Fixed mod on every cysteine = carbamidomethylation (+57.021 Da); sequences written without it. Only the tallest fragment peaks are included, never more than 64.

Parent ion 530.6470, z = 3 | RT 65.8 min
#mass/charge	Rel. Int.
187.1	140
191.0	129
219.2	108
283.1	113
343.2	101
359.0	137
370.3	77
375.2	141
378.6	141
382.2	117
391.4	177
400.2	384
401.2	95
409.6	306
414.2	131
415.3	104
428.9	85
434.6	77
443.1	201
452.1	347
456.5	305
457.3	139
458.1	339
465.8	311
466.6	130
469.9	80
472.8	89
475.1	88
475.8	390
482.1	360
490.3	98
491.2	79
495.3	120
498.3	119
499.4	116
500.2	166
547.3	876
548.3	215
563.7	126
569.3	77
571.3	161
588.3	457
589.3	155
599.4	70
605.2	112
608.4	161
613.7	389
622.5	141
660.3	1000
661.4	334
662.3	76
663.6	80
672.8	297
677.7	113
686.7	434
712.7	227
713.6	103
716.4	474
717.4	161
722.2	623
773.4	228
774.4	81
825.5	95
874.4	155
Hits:
* FAKQLKTILGDKVE: 99%
Mods: none | Mass error: +0.2 ppm | Backbone bonds with an ion: 10 of 13 | Protein match: Heat shock protein 90 homolog (swo1, P41887) | Protein positions: 546-559 | Species: Schizosaccharomyces pombe | Observed mass: 1588.919 Da
Peak identities: 191.0 (a2), 219.2 (b2), 375.2 (y3), 458.1 (y12^3+), 465.8 (b8^2+), 490.3 (y4), 547.3 (y5), 548.3 (y5 M+1), 571.3 (b5-17), 588.3 (b5), 589.3 (b5 M+1), 599.4 (b11-18^2+), 608.4 (b11^2+), 622.5 (y11^2+), 660.3 (y6), 661.4 (y6 M+1), 663.6 (b12-18^2+), 672.8 (b12^2+), 686.7 (y12^2+), 716.4 (b6), 717.4 (b6 M+1), 722.2 (b13^2+ or y13^2+), 773.4 (y7), 774.4 (y7 M+1), 874.4 (y8)

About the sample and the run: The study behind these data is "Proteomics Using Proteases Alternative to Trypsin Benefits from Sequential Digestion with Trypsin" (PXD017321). The sample derives from Schizosaccharomyces pombe OY26. Experimental condition: strain: oy26; material: whole cell lysate; extract: in-gel digest with GluC. Digestion protease: Glu-C. How were the spectra acquired? On LTQ Orbitrap Elite, using CID. Fragment tolerance: 0.5 m/z.